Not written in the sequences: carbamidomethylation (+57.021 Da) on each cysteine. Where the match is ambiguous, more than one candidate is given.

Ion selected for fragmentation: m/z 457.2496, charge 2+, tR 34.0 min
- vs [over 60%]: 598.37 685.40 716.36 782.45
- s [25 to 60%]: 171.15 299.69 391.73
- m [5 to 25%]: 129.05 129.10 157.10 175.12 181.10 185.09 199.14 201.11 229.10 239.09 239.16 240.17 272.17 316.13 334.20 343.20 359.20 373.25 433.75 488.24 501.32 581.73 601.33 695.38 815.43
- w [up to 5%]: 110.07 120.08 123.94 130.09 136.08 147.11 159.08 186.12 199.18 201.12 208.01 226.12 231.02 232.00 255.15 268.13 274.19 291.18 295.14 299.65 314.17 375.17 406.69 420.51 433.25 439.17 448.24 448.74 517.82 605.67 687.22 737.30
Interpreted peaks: 157.10 -> internal-PS-CO, 171.15 -> internal-VV-CO, 175.12 -> y1, 185.09 -> internal-PS, 199.14 -> internal-VV, 201.11 -> a2, 226.12 -> internal-PQ, 229.10 -> b2, 274.19 -> y2, 291.18 -> y5-NH3++, 299.69 -> y5++, 316.13 -> b3, 334.20 -> y6-H2O++, 343.20 -> y6++, 373.25 -> y3, 391.73 -> y7++, 501.32 -> y4, 598.37 -> y5, 685.40 -> y6, 782.45 -> y7
What it could be:
1. MPSPQVVR (high)
Theoretical neutral mass: 912.4851 Da
From protein: Biotinidase (BTD, P43251)
Measured neutral mass: 912.485 Da

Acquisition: Sample organism: Homo sapiens. Tandem mass spectra were obtained by HCD.